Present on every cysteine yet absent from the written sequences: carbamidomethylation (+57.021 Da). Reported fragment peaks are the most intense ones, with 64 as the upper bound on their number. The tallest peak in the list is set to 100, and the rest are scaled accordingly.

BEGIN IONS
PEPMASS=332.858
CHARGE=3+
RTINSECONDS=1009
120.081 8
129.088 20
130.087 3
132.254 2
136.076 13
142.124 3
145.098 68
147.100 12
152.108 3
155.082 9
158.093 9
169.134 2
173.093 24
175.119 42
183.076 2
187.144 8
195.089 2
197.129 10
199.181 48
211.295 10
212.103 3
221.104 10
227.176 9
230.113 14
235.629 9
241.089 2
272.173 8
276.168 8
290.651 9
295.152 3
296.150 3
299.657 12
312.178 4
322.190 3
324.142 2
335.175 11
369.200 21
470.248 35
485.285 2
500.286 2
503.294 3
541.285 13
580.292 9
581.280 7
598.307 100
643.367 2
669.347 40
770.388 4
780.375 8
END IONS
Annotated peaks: 145.098 is a2, 155.082 is b2-H2O, 158.093 is y1-NH3, 173.093 is b2, 175.119 is y1, 199.181 is internal-LL-CO, 227.176 is internal-LL, 290.651 is y5-H2O^2+, 299.657 is y5^2+, 580.292 is y5-H2O, 581.280 is y5-NH3, 598.307 is y5
Best candidate: ATLLTHQGR (tentative)
Observed mass: 995.552 Da

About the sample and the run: The biological material was derived from Brucella abortus. Experimental condition: strain: 104-M; material: cells. Digest: trypsin. Spectrometer: Q Exactive.